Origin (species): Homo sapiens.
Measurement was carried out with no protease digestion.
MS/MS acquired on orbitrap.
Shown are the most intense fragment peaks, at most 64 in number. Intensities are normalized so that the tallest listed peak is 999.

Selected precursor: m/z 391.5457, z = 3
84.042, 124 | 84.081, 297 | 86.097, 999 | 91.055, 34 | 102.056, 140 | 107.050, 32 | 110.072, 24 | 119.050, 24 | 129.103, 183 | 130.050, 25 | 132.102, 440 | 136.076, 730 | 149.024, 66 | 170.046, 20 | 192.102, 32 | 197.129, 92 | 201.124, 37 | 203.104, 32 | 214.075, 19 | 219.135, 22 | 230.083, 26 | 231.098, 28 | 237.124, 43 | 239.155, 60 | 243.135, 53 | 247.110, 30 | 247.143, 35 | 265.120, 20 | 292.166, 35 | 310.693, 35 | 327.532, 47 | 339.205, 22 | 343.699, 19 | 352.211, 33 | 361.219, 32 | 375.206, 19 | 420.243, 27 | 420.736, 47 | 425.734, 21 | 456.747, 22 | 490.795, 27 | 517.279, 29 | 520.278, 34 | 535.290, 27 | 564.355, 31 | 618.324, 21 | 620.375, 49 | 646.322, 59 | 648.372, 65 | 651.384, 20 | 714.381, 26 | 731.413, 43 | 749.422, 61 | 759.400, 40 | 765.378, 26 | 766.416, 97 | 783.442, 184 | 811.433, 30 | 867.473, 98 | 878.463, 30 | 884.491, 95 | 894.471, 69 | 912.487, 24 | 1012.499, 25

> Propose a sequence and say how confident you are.
KYKDIYTEL
Conf.: 99%

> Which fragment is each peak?
immonium K-NH3 84.08, immonium L/I 86.10, immonium E 102.06, y1 132.10, immonium Y 136.08, TE-CO internal 203.10, TE internal 231.10, YT-CO internal 237.12, y2-H2O 243.14, YT-H2O internal 247.11, YT internal 265.12, b2 292.17, b7++ 456.75, b4-H2O 517.28, YKDI internal 520.28, b4 535.29, a5 620.38, b5 648.37, a6 783.44, b6 811.43, a7 884.49, b7-H2O 894.47, b7 912.49

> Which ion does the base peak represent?
m/z 86.097 = immonium L/I; the immonium ion of leucine or isoleucine.

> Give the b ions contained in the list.
b2, b4, b5, b6 and b7.

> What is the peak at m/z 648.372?
m/z 648.372 is assigned as b5, that is, the first 5 residues (KYKDI), charge 1+.

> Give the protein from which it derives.
Myosin phosphatase Rho-interacting protein (MPRIP, Q6WCQ1), residues 940 to 948.